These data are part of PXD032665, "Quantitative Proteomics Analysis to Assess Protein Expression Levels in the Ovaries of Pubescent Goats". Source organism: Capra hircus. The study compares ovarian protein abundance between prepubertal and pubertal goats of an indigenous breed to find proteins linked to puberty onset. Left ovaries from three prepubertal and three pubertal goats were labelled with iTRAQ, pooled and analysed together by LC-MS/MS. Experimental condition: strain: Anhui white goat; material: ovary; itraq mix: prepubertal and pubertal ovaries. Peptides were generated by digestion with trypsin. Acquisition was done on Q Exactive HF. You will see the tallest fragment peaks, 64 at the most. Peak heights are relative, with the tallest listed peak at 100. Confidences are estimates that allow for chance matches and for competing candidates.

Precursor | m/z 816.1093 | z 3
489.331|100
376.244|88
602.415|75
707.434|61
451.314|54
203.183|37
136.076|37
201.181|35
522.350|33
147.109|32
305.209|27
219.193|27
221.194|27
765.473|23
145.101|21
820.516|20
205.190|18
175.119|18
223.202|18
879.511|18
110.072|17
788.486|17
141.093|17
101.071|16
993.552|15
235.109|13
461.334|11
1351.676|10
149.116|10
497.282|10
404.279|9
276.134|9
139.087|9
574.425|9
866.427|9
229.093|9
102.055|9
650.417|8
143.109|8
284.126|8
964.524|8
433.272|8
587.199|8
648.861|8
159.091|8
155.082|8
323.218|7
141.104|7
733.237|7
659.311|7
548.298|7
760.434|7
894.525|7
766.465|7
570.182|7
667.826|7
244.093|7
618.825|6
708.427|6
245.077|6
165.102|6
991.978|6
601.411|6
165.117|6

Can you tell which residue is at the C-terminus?
It is lysine (K).

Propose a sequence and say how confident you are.
(+304.21)-AIIYNNNEDFQIGQAK(+304.21) (prob. 99%)

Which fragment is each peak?
489.331 is b2; 376.244 is b1; 602.415 is b3; 707.434 is y4; 451.314 is y1; 136.076 is Imm-Y; 522.350 is y2; 305.209 is whole tag; 765.473 is b4; 820.516 is y5; 879.511 is b5; 101.071 is Imm-Q; 993.552 is b6; 461.334 is a2; 1351.676 is b9; 276.134 is internal FQ; 574.425 is a3; 229.093 is internal NN; 102.055 is Imm-E; 650.417 is y3; 244.093 is internal NE

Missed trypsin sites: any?
No, none.

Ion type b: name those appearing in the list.
b1, b2, b3, b4, b5, b6 and b9.

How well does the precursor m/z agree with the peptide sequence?
The deviation from the calculated m/z of 816.1111 is -2.2 ppm.

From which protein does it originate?
Transketolase (TKT, A0A8C2SJN3), residues 478 to 493.